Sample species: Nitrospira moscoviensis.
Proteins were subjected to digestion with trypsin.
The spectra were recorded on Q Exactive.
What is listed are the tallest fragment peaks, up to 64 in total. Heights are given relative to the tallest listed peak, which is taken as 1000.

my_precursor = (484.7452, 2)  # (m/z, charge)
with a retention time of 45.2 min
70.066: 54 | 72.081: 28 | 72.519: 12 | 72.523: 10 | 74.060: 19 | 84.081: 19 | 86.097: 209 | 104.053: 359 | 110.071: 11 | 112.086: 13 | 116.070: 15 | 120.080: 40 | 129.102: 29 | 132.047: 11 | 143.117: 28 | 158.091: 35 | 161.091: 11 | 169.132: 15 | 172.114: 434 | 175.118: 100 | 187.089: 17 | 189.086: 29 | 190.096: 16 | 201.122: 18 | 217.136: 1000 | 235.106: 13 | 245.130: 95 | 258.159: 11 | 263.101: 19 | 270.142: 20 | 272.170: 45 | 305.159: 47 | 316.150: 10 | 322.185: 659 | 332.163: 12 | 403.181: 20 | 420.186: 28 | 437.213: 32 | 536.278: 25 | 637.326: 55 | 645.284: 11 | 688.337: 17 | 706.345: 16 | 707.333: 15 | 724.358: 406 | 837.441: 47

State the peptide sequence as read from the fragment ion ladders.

The precursor at m/z 484.7452, charge 2+, has a neutral mass of 967.476 Da.

From a start of water plus a proton (19.018), the y ions read from the C-terminal end:
y1 175.118: +156.100 = R
y2 322.185: +147.067 = F
y3 437.213: +115.028 = D
y4 536.278: +99.065 = V
y5 637.326: +101.048 = T
y6 724.358: +87.032 = S
y7 837.441: +113.083 = L/I
From: last y ion; to: whole peptide (MH+); difference: 131.04 = M

b ions, from the N-terminus, starting at a proton (1.007):
b2 245.130: +244.123 = perhaps F + P, or L/I + M (order unknown)
b3 332.163: +87.033 = S

The match is the peptide MISTVDFR. Its calculated mass is 967.480 Da. The ladders do not distinguish L from I.

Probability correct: 99%
Assignments: 72.081 (V immonium), 74.060 (T immonium), 86.097 (L/I immonium), 104.053 (M immonium), 112.086 (R-17 immonium), 120.080 (F immonium), 158.091 (y1-17), 161.091 (internal-ST-28), 175.118 (y1), 189.086 (internal-ST), 201.122 (internal-IS), 217.136 (a2), 235.106 (internal-DF-28), 245.130 (b2), 263.101 (internal-DF), 305.159 (y2-17), 316.150 (internal-TVD), 322.185 (y2), 332.163 (b3), 403.181 (internal-STVD), 420.186 (y3-17), 437.213 (y3), 536.278 (y4), 637.326 (y5), 706.345 (y6-18), 707.333 (y6-17), 724.358 (y6), 837.441 (y7)